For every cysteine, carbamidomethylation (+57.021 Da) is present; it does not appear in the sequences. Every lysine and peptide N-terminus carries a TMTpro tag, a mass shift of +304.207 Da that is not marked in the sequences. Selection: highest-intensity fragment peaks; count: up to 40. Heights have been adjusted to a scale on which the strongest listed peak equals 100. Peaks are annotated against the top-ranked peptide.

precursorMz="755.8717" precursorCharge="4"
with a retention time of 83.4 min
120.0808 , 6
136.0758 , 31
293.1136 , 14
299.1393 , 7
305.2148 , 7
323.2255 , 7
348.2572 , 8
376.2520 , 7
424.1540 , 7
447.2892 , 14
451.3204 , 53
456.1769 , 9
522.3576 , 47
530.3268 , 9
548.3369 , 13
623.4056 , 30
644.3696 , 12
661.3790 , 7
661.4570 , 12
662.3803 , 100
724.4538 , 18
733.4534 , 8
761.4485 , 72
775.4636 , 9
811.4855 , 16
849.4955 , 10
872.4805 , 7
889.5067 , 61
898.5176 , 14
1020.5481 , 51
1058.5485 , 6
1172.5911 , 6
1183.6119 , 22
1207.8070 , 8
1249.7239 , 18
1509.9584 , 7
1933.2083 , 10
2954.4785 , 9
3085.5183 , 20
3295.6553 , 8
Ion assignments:
mz,ion
662.3803,b4
761.4485,b5
889.5067,b6
451.3204,y1
1020.5481,b7
522.3576,y2
136.0758,imm(Y)
623.4056,y3
1183.6119,b8
724.4538,y4
811.4855,y5
293.1136,internal YE
447.2892,b2
898.5176,y6
548.3369,b3
644.3696,b4-H2O
530.3268,b3-H2O
456.1769,internal YYE
348.2572,a1
733.4534,a5
424.1540,internal YEM
872.4805,b6-NH3
305.2148,cleaved tag
376.2520,b1
1058.5485,y7
1172.5911,y8
Plausible peptides:
  AATNVQMYYEMIENCSSTTAK [very high, 99%]
Monoisotopic mass: 3019.4586 Da
Precursor error: -0.3 ppm
Share of listed intensity explained: 82%
Backbone bonds with an ion: 16 of 20
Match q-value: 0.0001
Protein: Prosaposin receptor GPR37 (Gpr37, Q9QYC6)
Species: Rattus norvegicus
Observed mass: 3019.458 Da
Residues the ladder does not order: Y9-E13

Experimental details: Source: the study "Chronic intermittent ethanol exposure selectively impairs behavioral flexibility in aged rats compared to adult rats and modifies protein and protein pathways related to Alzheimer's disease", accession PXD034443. Taxon: Rattus norvegicus. Recorded for this sample: material: hippocampus; time: aged (70 weeks old at start); tmt mix: ethanol gavage and water gavage rats; fraction: 3. enzyme=trypsin. Instrument used: Q Exactive HF.